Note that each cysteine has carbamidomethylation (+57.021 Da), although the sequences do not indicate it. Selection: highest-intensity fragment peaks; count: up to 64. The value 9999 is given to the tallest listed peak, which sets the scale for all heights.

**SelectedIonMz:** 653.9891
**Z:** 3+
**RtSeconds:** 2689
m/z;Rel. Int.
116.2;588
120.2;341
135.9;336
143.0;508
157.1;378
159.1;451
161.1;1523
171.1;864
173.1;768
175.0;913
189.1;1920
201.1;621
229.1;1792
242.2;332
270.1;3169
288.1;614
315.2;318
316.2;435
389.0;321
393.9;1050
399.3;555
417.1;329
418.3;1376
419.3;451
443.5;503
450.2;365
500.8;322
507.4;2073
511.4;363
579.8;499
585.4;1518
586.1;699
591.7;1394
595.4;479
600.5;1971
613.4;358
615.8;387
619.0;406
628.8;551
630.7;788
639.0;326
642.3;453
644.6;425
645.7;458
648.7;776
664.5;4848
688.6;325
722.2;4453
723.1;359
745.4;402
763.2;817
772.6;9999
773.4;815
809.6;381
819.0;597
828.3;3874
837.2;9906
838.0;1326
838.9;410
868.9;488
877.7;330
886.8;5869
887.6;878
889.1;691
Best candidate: STVETDQWQVRPDGSVR (prob. 99%)
Mods: none; Formula: C82H130N26O30; Calculated monoisotopic mass: 1958.9446 Da; Error: +0.4 ppm; Protein: GTPase Era (era, A0A1P8QUH7); Location: 238-254; Taxon: Methylorubrum extorquens; Observed mass: 1958.945 Da; Residues whose order the peaks leave open: S1-T2, Q9-V10, R11-D13, G14-V16
Labelled peaks:
772.6  y13²⁺
837.2  y14²⁺
886.8  y15²⁺
664.5  y11²⁺
722.2  y12²⁺
270.1  b3-H2O
507.4  y9²⁺
600.5  y10²⁺
189.1  b2
161.1  a2
591.7  y15³⁺ or y10-H2O²⁺
418.3  y4
393.9  y7²⁺
175.0  y1
171.1  b2-H2O
288.1  b3
419.3  y4 13C
159.1  imm. W
157.1  y1-H2O
417.1  b4

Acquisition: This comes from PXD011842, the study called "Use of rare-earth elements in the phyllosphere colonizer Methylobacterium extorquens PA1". The biological source of the sample is Methylorubrum extorquens PA1. Sample details: strain: PA1; material: bacterial cells. Protein digestion was performed with trypsin. Setup: Orbitrap Fusion, HCD. MS2 resolution: low (0.5 m/z tolerance).